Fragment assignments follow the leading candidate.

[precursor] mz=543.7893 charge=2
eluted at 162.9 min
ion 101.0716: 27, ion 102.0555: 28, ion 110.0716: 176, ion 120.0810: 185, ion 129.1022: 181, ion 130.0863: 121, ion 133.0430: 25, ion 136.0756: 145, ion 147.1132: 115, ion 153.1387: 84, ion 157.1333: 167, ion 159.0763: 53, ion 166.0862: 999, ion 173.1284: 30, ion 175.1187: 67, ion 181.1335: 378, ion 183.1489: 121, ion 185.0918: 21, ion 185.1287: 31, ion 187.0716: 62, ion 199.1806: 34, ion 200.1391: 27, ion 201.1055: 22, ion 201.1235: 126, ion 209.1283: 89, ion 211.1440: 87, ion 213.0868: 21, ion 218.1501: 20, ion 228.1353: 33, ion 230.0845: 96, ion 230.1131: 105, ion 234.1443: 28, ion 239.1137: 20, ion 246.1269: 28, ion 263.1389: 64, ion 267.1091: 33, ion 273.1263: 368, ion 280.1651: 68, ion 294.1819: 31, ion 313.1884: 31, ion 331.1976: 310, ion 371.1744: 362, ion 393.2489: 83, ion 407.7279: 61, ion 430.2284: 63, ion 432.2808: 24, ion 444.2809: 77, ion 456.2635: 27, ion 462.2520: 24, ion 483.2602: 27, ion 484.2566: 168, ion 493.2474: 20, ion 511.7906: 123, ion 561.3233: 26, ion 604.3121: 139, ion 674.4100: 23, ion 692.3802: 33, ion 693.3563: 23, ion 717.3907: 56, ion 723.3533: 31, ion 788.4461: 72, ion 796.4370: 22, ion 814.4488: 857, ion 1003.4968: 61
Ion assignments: y1 at 147.1132, y2 at 234.1443, y3 at 331.1976, y4 at 444.2809, y5 at 604.3121, y6 at 717.3907, y7 at 814.4488, y7²⁺ at 407.7279, b2 at 273.1263, b4 at 483.2602, y1-H2O at 129.1022, y1-NH3 at 130.0863, y3-H2O at 313.1884, y7-H2O at 796.4370, internal PIC[+57.0215] at 371.1744, internal PIC[+57.0215]L at 484.2566, imm(C(cam)) at 133.0430
Ranked matches:
* [+42.0106]-VMPIC[+57.0215]LPSK	0.99
Mods: acetylation on the N-terminus and carbamidomethylation on C5
Calculated mass: 1085.5613 Da
Error: +2.5 ppm
Cleavages seen: 7 of 8
Precursor neutral mass: 1085.564 Da
Residues whose order the peaks leave open: V1-M2

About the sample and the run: Sample organism: Homo sapiens. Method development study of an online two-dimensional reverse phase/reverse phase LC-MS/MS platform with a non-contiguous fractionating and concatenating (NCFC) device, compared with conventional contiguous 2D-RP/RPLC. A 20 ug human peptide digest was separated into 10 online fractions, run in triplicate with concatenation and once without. Sample conditions: fraction: 07. Proteolytic enzyme: trypsin. Peptide fragmentation: HCD.